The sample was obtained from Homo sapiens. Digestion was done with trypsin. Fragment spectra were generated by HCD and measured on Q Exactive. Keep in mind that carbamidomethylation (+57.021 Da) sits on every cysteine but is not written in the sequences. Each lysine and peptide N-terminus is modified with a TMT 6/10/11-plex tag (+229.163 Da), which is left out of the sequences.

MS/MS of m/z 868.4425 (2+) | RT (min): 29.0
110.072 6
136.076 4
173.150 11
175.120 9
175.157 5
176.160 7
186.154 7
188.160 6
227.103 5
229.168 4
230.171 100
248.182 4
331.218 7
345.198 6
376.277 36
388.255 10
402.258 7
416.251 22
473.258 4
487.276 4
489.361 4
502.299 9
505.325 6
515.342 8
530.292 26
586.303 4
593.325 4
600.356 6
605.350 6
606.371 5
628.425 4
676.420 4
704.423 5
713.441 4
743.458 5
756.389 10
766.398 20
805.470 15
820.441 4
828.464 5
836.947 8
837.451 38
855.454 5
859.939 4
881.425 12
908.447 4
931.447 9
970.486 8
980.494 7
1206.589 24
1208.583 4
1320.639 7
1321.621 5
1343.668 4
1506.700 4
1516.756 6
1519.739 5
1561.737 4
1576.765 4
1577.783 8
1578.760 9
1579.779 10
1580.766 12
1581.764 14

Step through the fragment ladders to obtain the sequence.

The precursor's neutral mass is 1734.870 Da, given m/z 868.4425 and charge 2+.

y series, read from the C-terminus, beginning at water plus a proton (19.018):
y1 376.277: +357.259 = K(+229.16)
y2 505.325: +129.048 = E
y3 606.371: +101.046 = T
y4 766.398: +160.027 = C(+57.02)
y5 881.425: +115.027 = D
y6 980.494: +99.069 = V
y8 1206.589: +226.095 = a gap that may be E + P (this step gives no order)
y9 1320.639: +114.050 = N
Final y -> MH+: 415.24 = W with the terminal +229.16

The b series goes from the N-terminus, and its starting value is a proton (1.007):
b1 416.251: +415.244 = W with the terminal +229.16
b2 530.292: +114.041 = N
b4 756.389: +226.097 = a gap that may be E + P (this step gives no order)
b5 855.454: +99.065 = V
b6 970.486: +115.032 = D

What the steps support is WN{226.097}VDCTEK; they leave the rest open.

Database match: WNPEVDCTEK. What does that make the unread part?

PE weighs 226.095, for the gap of 226.097.
Whole peptide: calculated 1734.865 Da, measured 1734.870.

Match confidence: 99%
Labelled peaks:
230.171: whole tag
376.277: y1
388.255: a1
416.251: b1
502.299: a2
505.325: y2
530.292: b2
606.371: y3
756.389: b4
766.398: y4
837.451: b5-H2O
855.454: b5
881.425: y5
970.486: b6
980.494: y6
1206.589: y8
1320.639: y9